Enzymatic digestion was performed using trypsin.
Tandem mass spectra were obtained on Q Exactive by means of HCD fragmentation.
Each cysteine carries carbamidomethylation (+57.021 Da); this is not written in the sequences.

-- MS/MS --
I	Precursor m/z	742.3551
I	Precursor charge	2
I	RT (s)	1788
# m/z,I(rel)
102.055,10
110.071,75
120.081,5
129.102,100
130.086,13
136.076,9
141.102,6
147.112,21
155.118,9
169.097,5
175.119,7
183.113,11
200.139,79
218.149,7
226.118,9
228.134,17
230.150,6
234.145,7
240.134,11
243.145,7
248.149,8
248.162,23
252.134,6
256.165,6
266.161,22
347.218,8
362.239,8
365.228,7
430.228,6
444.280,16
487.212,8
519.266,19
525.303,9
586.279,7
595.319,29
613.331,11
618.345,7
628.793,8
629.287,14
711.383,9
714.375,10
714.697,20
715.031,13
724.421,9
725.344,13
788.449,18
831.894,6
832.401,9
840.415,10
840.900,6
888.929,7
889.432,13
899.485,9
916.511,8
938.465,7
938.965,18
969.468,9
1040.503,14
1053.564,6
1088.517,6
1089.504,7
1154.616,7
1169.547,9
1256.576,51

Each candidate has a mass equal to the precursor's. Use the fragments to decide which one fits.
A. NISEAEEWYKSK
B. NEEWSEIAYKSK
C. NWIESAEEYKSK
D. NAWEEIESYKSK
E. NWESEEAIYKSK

A; NISEAEEWYKSK. Matching b and y ions: 11 for A, 4 for B, 4 for C, 4 for D and 4 for E.

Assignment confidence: very strong
Identified fragments:
| m/z | ion |
|---|---|
| 102.055 | Imm-E |
| 129.102 | y1-18 |
| 130.086 | y1-17 |
| 136.076 | Imm-Y |
| 147.112 | y1 |
| 200.139 | a2 |
| 228.134 | b2 |
| 234.145 | y2 |
| 362.239 | y3 |
| 525.303 | y4 |
| 628.793 | y10^2 |
| 711.383 | y5 |
| 969.468 | y7 |
| 1040.503 | y8 |
| 1169.547 | y9 |
| 1256.576 | y10 |